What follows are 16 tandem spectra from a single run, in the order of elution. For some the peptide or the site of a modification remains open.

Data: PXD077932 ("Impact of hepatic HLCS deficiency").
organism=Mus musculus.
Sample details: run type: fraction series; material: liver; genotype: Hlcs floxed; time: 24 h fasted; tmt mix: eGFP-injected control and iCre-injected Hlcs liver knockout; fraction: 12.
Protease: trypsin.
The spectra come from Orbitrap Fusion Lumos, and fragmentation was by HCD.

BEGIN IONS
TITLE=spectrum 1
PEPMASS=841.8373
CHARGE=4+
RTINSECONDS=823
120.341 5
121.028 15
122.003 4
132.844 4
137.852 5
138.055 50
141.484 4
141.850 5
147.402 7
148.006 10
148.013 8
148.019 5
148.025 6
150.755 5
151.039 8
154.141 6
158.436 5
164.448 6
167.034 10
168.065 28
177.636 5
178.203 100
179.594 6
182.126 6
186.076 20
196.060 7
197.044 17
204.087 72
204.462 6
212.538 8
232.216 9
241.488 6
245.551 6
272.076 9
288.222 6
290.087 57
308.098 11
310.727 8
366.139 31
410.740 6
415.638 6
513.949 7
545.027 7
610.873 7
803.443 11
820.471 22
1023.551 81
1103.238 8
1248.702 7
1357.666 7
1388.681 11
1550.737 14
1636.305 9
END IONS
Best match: none found
Precursor neutral mass: 3363.320 Da

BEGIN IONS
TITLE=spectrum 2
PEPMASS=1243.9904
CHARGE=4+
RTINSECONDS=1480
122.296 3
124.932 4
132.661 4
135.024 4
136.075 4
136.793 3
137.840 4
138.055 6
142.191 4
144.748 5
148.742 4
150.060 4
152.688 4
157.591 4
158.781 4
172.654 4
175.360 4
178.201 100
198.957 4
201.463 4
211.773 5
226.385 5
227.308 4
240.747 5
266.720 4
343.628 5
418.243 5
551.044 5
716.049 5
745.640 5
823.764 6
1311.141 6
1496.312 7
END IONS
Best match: none found
Precursor neutral mass: 4971.932 Da

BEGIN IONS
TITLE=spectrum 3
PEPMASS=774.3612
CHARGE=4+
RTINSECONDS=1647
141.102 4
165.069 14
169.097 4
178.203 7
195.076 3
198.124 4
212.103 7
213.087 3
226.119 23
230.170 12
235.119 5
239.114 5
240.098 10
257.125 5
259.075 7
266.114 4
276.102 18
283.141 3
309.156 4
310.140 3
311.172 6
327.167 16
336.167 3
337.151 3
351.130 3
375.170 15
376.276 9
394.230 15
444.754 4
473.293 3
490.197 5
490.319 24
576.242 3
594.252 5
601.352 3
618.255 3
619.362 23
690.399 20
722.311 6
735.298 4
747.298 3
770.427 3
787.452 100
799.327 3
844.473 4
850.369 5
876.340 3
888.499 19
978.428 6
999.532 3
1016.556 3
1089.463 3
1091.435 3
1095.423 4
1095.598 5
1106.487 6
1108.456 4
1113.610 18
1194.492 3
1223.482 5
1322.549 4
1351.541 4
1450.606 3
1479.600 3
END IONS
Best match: unknown
Precursor neutral mass: 3093.416 Da

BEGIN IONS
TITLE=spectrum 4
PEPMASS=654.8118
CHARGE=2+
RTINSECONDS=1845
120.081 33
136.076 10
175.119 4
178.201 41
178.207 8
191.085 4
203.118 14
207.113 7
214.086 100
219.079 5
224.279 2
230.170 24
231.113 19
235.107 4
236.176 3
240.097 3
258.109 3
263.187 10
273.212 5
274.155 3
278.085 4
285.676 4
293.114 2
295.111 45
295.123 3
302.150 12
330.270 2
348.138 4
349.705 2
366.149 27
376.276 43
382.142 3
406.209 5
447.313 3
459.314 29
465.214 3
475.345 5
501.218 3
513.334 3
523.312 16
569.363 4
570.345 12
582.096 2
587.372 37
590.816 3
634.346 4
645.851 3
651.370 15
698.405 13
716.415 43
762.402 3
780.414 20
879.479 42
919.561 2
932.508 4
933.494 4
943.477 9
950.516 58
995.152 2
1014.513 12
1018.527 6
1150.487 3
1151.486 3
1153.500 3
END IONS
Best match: unassigned
Precursor neutral mass: 1307.609 Da

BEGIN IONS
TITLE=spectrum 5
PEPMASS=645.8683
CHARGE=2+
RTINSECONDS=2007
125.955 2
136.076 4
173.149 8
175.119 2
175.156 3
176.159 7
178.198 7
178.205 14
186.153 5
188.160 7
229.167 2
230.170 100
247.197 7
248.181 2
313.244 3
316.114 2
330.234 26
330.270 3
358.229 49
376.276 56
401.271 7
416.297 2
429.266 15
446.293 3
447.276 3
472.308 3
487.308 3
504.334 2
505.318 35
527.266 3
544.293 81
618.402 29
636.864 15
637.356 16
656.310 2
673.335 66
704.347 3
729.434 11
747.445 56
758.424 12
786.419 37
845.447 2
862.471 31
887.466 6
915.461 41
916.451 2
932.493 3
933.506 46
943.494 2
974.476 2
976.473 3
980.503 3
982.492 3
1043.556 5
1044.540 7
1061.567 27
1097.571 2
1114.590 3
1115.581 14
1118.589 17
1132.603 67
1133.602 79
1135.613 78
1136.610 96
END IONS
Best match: [+229.1629]-QADEIEK[+229.1629]
Probability correct: 99%
Mass error: -1.0 ppm
Matched intensity: 60%
Precursor neutral mass: 1289.722 Da
Ions assigned:
m/z 230.170: cleaved tag
m/z 316.114: int. ADE
m/z 330.234: a(1)
m/z 358.229: b(1)
m/z 376.276: y(1)
m/z 401.271: a(2)
m/z 429.266: b(2)
m/z 487.308: y(2)-H2O
m/z 505.318: y(2)
m/z 527.266: b(3)-NH3
m/z 544.293: b(3)
m/z 618.402: y(3)
m/z 636.864: precursor-H2O(2+)
m/z 637.356: precursor-NH3(2+)
m/z 656.310: b(4)-NH3
m/z 673.335: b(4)
m/z 729.434: y(4)-H2O
m/z 747.445: y(4)
m/z 758.424: a(5)
m/z 786.419: b(5)
m/z 845.447: y(5)-NH3
m/z 862.471: y(5)
m/z 887.466: a(6)
m/z 915.461: b(6)
m/z 933.506: y(6)

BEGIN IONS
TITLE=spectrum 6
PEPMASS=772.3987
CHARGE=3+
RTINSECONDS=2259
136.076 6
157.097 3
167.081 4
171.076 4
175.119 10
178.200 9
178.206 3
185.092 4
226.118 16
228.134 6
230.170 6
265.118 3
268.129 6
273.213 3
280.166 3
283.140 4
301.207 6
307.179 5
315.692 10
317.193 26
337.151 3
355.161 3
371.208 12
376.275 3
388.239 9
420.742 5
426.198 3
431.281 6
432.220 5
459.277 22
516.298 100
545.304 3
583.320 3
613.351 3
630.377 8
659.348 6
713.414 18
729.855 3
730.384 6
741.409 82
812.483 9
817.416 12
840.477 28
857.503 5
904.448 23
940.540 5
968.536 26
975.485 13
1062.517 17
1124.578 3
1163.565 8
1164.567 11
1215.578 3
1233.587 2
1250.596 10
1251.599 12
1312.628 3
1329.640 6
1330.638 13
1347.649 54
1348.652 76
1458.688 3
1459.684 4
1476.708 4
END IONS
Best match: [+229.1629]-ASAGPQVQPSTSASSANLDAAR
Probability correct: 99%
Mass error: +1.2 ppm
Matched intensity: 84%
Precursor neutral mass: 2314.174 Da
Ions assigned:
m/z 157.097: int. PS-CO
m/z 167.081: int. PS-H2O
m/z 175.119: y(1)
m/z 185.092: int. PS
m/z 226.118: int. PQ
m/z 228.134: int. QV
m/z 230.170: cleaved tag
m/z 273.213: a(1)
m/z 283.140: int. GPQ
m/z 301.207: b(1)
m/z 317.193: y(3)
m/z 388.239: b(2)
m/z 431.281: a(3)
m/z 432.220: y(4)
m/z 459.277: b(3)
m/z 516.298: b(4)
m/z 545.304: y(5)
m/z 613.351: b(5)
m/z 659.348: y(6)
m/z 713.414: a(6)
m/z 730.384: y(7)
m/z 741.409: b(6)
m/z 812.483: a(7)
m/z 817.416: y(8)
m/z 840.477: b(7)
m/z 904.448: y(9)
m/z 940.540: a(8)
m/z 968.536: b(8)
m/z 975.485: y(10)
m/z 1062.517: y(11)
m/z 1163.565: y(12)
m/z 1164.567: y(12) M+1
m/z 1250.596: y(13)
m/z 1251.599: y(13) M+1
m/z 1329.640: y(14)-H2O
m/z 1347.649: y(14)
m/z 1348.652: y(14) M+1
m/z 1458.688: y(15)-NH3
m/z 1459.684: y(15)-NH3 M+1

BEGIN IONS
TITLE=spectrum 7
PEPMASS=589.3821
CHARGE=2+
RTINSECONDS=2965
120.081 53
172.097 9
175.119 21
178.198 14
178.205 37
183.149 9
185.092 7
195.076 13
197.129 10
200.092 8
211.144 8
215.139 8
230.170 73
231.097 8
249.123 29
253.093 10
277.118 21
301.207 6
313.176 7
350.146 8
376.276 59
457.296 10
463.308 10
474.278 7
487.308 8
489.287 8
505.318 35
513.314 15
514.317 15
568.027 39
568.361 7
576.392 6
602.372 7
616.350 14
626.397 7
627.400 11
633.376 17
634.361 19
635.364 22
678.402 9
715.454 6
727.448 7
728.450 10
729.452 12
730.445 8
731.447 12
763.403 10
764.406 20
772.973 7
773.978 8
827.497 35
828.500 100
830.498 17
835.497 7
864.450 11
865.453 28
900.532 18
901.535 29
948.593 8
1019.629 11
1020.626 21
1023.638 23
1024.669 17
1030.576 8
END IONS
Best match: [+229.1629]-ASTLLSK[+229.1629]
Probability correct: 60%
Precursor neutral mass: 1176.750 Da
Ions assigned:
m/z 230.170: cleaved tag
m/z 301.207: b(1)
m/z 376.276: y(1)
m/z 463.308: y(2)
m/z 489.287: b(3)
m/z 576.392: y(3)
m/z 602.372: b(4)
m/z 715.454: b(5)

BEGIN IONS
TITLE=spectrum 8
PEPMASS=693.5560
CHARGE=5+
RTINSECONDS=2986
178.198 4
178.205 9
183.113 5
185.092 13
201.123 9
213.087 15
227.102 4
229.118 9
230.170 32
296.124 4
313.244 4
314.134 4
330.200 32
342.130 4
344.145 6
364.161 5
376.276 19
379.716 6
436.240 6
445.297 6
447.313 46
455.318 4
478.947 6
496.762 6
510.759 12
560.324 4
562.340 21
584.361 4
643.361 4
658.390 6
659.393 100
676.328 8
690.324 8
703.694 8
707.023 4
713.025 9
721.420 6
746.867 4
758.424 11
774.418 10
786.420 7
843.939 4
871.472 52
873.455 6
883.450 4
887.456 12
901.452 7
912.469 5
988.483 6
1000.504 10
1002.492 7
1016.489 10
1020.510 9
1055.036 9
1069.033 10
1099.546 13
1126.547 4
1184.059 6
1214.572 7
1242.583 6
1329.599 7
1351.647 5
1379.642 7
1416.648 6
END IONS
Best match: no peptide assigned
Precursor neutral mass: 3462.744 Da

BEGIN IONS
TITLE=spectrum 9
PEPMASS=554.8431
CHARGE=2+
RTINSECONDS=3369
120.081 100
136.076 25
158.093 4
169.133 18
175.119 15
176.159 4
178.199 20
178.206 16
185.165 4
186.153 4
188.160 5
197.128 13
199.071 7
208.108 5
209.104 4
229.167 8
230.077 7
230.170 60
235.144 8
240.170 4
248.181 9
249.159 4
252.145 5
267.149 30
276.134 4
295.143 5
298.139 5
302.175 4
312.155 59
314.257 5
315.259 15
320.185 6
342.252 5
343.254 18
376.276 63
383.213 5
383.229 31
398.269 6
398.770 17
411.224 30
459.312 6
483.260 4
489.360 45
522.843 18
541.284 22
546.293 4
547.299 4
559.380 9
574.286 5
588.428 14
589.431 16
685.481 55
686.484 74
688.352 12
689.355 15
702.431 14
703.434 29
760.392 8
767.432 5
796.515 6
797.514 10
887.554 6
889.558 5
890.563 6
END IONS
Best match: no reliable match
Precursor neutral mass: 1107.672 Da

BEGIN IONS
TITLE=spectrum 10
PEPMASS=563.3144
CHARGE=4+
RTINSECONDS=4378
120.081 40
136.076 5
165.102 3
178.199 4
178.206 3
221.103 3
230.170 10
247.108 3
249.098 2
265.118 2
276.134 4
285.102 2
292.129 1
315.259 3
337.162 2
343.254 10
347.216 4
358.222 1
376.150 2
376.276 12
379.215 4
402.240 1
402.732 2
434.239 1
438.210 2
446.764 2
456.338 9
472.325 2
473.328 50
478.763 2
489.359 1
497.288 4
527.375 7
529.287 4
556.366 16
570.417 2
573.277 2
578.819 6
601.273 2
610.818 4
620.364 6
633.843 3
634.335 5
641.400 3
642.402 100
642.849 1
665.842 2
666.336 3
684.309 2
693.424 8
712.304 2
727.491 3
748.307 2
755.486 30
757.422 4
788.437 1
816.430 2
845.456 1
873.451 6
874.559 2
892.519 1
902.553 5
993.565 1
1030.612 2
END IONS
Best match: [+229.1629]-IIADIFQYTAQHM[+15.9949]PK[+229.1629]
Probability correct: 99%
Mass error: +0.0 ppm
Matched intensity: 86%
Precursor neutral mass: 2249.228 Da
Ions assigned:
m/z 120.081: imm F
m/z 136.076: imm Y
m/z 230.170: cleaved tag
m/z 247.108: int. YT-H2O
m/z 265.118: int. YT
m/z 276.134: int. FQ
m/z 285.102: int. HM[+15.9949]
m/z 292.129: int. QY
m/z 315.259: a(1)
m/z 337.162: int. AQH
m/z 343.254: b(1)
m/z 347.216: y(4)-CH4SO(2+)
m/z 376.276: y(1)
m/z 379.215: y(4)(2+)
m/z 438.210: int. TAQH
m/z 446.764: y(6)-CH4SO(2+)
m/z 456.338: b(2)
m/z 473.328: y(2)
m/z 478.763: y(6)(2+)
m/z 497.288: y(7)-CH4SO(2+)
m/z 527.375: b(3)
m/z 529.287: y(7)(2+)
m/z 556.366: y(3)-CH4SO
m/z 578.819: y(8)-CH4SO(2+)
m/z 610.818: y(8)(2+)
m/z 620.364: y(3)
m/z 642.402: b(4)
m/z 665.842: y(9)-H2O(2+)
m/z 666.336: y(9)-NH3(2+)
m/z 693.424: y(4)-CH4SO
m/z 727.491: a(5)
m/z 755.486: b(5)
m/z 757.422: y(4)
m/z 874.559: a(6)
m/z 892.519: y(6)-CH4SO
m/z 902.553: b(6)
m/z 993.565: y(7)-CH4SO
m/z 1030.612: b(7)

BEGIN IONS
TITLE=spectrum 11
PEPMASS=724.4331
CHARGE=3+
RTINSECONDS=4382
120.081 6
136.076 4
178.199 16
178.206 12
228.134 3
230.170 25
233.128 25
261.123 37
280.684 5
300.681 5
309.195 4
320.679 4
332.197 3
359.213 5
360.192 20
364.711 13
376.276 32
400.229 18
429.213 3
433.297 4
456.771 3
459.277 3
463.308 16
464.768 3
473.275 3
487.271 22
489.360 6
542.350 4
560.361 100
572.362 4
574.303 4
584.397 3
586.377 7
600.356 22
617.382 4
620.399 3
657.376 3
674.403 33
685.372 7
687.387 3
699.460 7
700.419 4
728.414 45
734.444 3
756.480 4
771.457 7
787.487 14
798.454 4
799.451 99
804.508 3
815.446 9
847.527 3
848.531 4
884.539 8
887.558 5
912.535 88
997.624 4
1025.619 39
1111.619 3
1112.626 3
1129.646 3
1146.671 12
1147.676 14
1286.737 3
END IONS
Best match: [+229.1629]-EQLQALIPYVLNPSK[+229.1629]
Probability correct: 99%
Mass error: +0.3 ppm
Matched intensity: 80%
Precursor neutral mass: 2170.277 Da
Ions assigned:
m/z 136.076: imm Y
m/z 228.134: int. LN
m/z 230.170: cleaved tag
m/z 233.128: int. PY-CO
m/z 261.123: int. PY
m/z 280.684: y(3)(2+)
m/z 359.213: b(1)
m/z 360.192: int. PYV
m/z 376.276: y(1)
m/z 459.277: a(2)
m/z 463.308: y(2)
m/z 473.275: int. IPYV
m/z 487.271: b(2)
m/z 542.350: y(3)-H2O
m/z 560.361: y(3)
m/z 572.362: a(3)
m/z 600.356: b(3)
m/z 657.376: y(4)-NH3
m/z 674.403: y(4)
m/z 700.419: a(4)
m/z 728.414: b(4)
m/z 771.457: a(5)
m/z 787.487: y(5)
m/z 799.451: b(5)
m/z 884.539: a(6)
m/z 912.535: b(6)
m/z 997.624: a(7)
m/z 1025.619: b(7)
m/z 1129.646: y(8)-NH3
m/z 1146.671: y(8)
m/z 1147.676: y(8) M+1

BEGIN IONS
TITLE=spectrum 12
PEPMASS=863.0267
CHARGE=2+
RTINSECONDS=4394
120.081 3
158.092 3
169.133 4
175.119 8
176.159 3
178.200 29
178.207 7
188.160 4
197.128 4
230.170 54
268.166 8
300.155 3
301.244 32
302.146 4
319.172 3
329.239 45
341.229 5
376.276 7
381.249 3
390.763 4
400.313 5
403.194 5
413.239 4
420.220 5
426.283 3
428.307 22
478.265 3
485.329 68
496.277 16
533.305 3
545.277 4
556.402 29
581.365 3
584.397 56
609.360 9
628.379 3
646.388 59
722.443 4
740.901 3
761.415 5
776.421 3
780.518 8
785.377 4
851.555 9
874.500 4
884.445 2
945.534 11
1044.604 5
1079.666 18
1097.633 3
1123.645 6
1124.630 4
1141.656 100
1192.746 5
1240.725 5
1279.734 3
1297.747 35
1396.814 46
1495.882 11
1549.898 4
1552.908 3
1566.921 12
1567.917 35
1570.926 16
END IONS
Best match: [+229.1629]-VVGVPVALDLITSGR
Probability correct: 99%
Mass error: -0.6 ppm
Matched intensity: 81%
Precursor neutral mass: 1724.039 Da
Ions assigned:
m/z 158.092: y(1)-NH3
m/z 169.133: int. VP-CO
m/z 175.119: y(1)
m/z 197.128: int. VP
m/z 230.170: cleaved tag
m/z 268.166: int. PVA
m/z 300.155: int. ALD
m/z 301.244: a(1)
m/z 302.146: y(3)-NH3
m/z 319.172: y(3)
m/z 329.239: b(1)
m/z 381.249: int. PVAL
m/z 400.313: a(2)
m/z 403.194: y(4)-NH3
m/z 413.239: int. ALDL
m/z 420.220: y(4)
m/z 428.307: b(2)
m/z 485.329: b(3)
m/z 496.277: int. PVALD
m/z 533.305: y(5)
m/z 556.402: a(4)
m/z 584.397: b(4)
m/z 609.360: int. PVALDL
m/z 628.379: y(6)-H2O
m/z 646.388: y(6)
m/z 761.415: y(7)
m/z 780.518: b(6)
m/z 851.555: b(7)
m/z 874.500: y(8)
m/z 945.534: y(9)
m/z 1044.604: y(10)
m/z 1079.666: b(9)
m/z 1123.645: y(11)-H2O
m/z 1124.630: y(11)-NH3
m/z 1141.656: y(11)
m/z 1192.746: b(10)
m/z 1240.725: y(12)
m/z 1279.734: y(13)-H2O
m/z 1297.747: y(13)
m/z 1396.814: y(14)

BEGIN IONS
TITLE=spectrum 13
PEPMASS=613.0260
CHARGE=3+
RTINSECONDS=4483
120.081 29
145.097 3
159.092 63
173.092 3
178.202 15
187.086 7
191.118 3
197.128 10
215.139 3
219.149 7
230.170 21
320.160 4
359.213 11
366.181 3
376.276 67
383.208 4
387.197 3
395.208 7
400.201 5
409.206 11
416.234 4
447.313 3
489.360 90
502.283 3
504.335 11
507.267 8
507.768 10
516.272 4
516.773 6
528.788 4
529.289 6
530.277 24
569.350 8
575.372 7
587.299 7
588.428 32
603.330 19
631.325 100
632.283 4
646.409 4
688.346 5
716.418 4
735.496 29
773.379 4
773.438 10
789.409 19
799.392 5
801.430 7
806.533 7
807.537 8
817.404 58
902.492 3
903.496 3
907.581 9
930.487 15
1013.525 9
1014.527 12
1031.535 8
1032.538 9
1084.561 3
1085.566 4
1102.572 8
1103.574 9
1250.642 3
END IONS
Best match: [+229.1629]-EGNTWLTAFVLK[+229.1629]
Probability correct: 99%
Mass error: +0.6 ppm
Matched intensity: 77%
Precursor neutral mass: 1836.056 Da
Ions assigned:
m/z 120.081: imm F
m/z 145.097: int. TA-CO
m/z 159.092: imm W
m/z 173.092: int. TA
m/z 197.128: int. LT-H2O
m/z 215.139: int. LT
m/z 230.170: cleaved tag
m/z 320.160: int. TAF
m/z 359.213: b(1)
m/z 376.276: y(1)
m/z 416.234: b(2)
m/z 489.360: y(2)
m/z 502.283: a(3)
m/z 530.277: b(3)
m/z 588.428: y(3)
m/z 603.330: a(4)
m/z 631.325: b(4)
m/z 735.496: y(4)
m/z 789.409: a(5)
m/z 799.392: b(5)-H2O
m/z 806.533: y(5)
m/z 817.404: b(5)
m/z 902.492: a(6)
m/z 903.496: a(6) M+1
m/z 907.581: y(6)
m/z 930.487: b(6)
m/z 1013.525: b(7)-H2O
m/z 1031.535: b(7)
m/z 1032.538: b(7) M+1
m/z 1084.561: b(8)-H2O
m/z 1085.566: b(8)-H2O M+1
m/z 1102.572: b(8)
m/z 1103.574: b(8) M+1

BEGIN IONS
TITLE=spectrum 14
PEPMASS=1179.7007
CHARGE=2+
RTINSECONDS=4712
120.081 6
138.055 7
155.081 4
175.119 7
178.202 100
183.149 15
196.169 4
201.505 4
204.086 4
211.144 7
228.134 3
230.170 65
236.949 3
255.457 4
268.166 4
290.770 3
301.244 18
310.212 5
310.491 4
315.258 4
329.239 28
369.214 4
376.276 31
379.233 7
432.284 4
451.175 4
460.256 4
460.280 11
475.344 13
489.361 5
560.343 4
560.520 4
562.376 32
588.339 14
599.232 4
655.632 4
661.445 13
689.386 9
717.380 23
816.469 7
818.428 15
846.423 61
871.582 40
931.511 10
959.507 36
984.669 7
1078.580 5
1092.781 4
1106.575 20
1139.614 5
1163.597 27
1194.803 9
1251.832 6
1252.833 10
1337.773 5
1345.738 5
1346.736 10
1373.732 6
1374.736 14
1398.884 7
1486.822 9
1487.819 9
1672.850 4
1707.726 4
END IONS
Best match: unidentified
Precursor neutral mass: 2357.387 Da
A peptide near this m/z would explain some peaks: [+229.1629]-VMQEEIFGPILPIVSVK[+229.1629]/2 at m/z 1179.20, with y(1) 376.276, b(2) 460.280, y(2) 475.344, y(3) 562.376, b(3) 588.339, y(4) 661.445, b(4) 717.380, b(5) 846.423, y(6) 871.582, b(6) 959.507, y(7) 984.669, b(7) 1106.575, b(8) 1163.597, y(9) 1194.803, y(10) 1251.832, b(10) 1373.732, y(11) 1398.884, b(11) 1486.822

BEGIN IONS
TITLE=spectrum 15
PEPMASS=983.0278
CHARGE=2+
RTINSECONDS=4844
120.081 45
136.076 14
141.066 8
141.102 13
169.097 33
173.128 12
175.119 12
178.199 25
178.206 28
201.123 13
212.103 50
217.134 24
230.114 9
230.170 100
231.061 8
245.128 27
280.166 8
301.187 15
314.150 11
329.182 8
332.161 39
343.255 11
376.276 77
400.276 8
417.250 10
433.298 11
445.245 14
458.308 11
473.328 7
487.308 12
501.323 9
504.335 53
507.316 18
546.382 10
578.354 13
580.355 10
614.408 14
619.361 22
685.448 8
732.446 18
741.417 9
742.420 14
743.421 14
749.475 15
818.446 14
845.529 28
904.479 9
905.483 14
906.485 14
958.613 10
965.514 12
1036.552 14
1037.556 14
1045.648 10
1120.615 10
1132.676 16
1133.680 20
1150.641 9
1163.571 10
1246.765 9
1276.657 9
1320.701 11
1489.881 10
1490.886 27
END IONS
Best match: no peptide assigned
Precursor neutral mass: 1964.041 Da

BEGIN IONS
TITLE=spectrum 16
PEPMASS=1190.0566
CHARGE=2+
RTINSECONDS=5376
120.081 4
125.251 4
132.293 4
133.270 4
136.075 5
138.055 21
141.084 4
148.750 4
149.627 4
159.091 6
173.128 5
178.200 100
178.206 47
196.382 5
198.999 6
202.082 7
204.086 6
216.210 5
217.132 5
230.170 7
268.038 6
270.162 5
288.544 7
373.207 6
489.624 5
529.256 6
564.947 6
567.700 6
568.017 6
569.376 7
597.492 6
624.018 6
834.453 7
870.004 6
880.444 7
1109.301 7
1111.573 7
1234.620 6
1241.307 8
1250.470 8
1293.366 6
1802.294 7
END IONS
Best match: unassigned
Precursor neutral mass: 2378.099 Da